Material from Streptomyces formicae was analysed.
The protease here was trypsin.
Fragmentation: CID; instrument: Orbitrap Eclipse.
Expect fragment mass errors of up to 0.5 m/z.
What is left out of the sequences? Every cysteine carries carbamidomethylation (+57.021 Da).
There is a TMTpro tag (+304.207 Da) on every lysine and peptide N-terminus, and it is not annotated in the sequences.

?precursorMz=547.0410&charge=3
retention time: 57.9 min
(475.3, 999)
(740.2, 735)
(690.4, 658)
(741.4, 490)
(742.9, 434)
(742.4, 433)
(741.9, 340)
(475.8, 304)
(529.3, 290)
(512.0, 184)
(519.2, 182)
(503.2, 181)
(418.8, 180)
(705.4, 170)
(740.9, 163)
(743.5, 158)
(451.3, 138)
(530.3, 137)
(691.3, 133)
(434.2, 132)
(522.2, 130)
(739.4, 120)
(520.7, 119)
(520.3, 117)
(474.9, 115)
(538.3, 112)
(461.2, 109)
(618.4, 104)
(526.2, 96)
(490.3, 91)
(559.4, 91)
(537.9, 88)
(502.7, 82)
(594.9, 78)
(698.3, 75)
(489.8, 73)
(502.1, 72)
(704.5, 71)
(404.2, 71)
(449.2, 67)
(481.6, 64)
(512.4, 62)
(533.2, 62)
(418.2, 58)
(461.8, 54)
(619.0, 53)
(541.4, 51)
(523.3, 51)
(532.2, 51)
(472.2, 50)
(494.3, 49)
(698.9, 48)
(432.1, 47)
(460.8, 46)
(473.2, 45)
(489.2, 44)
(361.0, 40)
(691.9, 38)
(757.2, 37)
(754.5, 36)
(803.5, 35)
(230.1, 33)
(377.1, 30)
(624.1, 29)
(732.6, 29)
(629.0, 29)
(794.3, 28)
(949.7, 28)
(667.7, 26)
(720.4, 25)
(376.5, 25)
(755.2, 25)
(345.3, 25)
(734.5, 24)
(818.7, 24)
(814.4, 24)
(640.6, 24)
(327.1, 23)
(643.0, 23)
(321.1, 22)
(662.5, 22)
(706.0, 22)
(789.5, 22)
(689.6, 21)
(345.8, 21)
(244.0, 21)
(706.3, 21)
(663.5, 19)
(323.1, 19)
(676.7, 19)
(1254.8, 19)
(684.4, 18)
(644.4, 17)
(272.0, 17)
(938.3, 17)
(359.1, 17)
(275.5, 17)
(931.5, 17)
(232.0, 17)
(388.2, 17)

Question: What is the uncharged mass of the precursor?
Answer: The value is 1638.101 Da, the product of (m/z − 1.00728) and 3.

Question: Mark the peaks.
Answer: 451.3: y1+ | 522.2: y2+ | 690.4: y4+ | 345.8: y4++ | 803.5: y5+ | 618.4: y6++ | 404.2: b1+ | 418.8: b2++ | 949.7: b3+ | 475.3: b3++ | 559.4: b5++ | 594.9: b6++ | 434.2: y1-NH3+ | 523.3: y2+ isotope | 691.3: y4+ isotope

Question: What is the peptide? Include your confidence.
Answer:
1. VKIPAAK [almost certain, 98%]

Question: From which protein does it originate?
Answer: Oligopeptide transport system permease protein OppB (KY5_5214, A0A291QF49), residues 160 to 166.